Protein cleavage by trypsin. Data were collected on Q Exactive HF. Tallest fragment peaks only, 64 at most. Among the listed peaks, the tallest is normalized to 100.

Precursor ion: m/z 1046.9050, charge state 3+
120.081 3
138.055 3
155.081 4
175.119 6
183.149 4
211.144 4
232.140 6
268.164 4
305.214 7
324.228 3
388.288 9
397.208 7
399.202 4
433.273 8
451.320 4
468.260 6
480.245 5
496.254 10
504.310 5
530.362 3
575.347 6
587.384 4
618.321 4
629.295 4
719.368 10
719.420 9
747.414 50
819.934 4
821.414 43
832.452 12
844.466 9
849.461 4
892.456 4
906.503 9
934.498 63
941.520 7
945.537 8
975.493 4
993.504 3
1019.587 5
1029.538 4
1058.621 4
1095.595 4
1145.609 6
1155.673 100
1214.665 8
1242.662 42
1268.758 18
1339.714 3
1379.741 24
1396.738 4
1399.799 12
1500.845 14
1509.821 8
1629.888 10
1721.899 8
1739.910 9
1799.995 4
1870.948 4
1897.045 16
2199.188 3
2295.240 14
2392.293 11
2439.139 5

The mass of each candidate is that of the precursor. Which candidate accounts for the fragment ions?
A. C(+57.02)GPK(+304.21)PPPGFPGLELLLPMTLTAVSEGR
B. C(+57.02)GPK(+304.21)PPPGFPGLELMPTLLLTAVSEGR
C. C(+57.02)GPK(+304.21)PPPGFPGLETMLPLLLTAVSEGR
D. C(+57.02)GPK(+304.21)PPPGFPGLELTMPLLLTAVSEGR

Choose C, C(+57.02)GPK(+304.21)PPPGFPGLETMLPLLLTAVSEGR. Matched b and y ions per candidate: 20 for A, 22 for B, 27 for C and 23 for D.

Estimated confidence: confident
Labelled peaks: [(120.081, "imm. F"), (155.081, "int. GP"), (175.119, "y1"), (183.149, "int. LP-CO"), (211.144, "int. LP"), (232.140, "y2"), (268.164, "int. PGL"), (305.214, "whole tag"), (324.228, "int. LPL"), (397.208, "int. PGLE"), (399.202, "int. PPGF"), (496.254, "int. PPPGF"), (530.362, "int. PK(+304.21)"), (587.384, "int. GPK(+304.21)"), (618.321, "y6"), (629.295, "int. PGLETM"), (719.368, "y7"), (719.420, "a4"), (747.414, "b4"), (819.934, "b13^2"), (832.452, "y8"), (844.466, "b5"), (941.520, "b6"), (945.537, "y9"), (1058.621, "y10"), (1095.595, "b8"), (1145.609, "b19-NH3^2"), (1155.673, "y11"), (1214.665, "a9"), (1242.662, "b9"), (1268.758, "y12"), (1339.714, "b10"), (1396.738, "b11"), (1399.799, "y13"), (1500.845, "y14"), (1509.821, "b12"), (1629.888, "y15"), (1721.899, "b14-H2O"), (1739.910, "b14"), (1799.995, "y17"), (1870.948, "b15"), (1897.045, "y18"), (2295.240, "y22"), (2392.293, "y23")]